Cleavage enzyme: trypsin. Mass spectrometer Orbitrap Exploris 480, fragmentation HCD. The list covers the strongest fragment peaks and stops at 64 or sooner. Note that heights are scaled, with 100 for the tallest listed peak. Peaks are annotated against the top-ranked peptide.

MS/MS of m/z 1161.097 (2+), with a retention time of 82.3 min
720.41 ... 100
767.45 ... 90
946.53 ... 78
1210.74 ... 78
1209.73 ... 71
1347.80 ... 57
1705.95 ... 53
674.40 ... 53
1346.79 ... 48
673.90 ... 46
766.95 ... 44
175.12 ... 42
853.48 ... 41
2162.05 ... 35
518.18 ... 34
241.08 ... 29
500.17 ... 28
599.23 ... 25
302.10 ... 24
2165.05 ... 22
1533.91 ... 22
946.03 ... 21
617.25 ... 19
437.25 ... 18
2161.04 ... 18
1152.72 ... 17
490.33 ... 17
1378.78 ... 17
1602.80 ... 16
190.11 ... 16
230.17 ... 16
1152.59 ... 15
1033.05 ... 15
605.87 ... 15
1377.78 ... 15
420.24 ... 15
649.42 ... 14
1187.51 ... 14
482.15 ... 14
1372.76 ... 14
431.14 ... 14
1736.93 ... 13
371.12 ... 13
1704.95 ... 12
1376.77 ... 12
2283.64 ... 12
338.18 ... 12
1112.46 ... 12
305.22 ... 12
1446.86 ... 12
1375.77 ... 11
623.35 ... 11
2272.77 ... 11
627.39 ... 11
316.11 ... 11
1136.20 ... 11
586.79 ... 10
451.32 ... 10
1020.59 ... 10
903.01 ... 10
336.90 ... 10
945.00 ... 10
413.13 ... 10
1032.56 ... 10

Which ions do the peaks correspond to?
y1+ +R: 175.12
y2+ +Y: 338.18
y3+ +V: 437.25
y5+ +SV: 623.35
y6+ +P: 720.41
y7+ +K(tmtpro): 1152.72
y8+ +G: 1209.73
y9+ +H: 1346.79
y9++: 673.90
y11++ +SV: 766.95
y13+ +GD: 1704.95
y15++ +SV: 946.03
b3+ +(ac)-SEG: 316.11
b4+ +D: 431.14
b5+ +S: 518.18
b6+ +V: 617.25
b11+: 1112.46
b2-H2O+: 241.08
b4-H2O+: 413.13
b5-H2O+: 500.17
b6-H2O+: 599.23
internal-EGD: 302.10
internal-HGK(tmtpro): 627.39
intact tag: 305.22
y9++ isotope: 674.40
y8+ isotope: 1210.74
y9+ isotope: 1347.80

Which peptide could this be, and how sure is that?
(ac)-SEGDSVGDSVHGK(tmtpro)PSVVYR, 0.99

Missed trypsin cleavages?
Zero.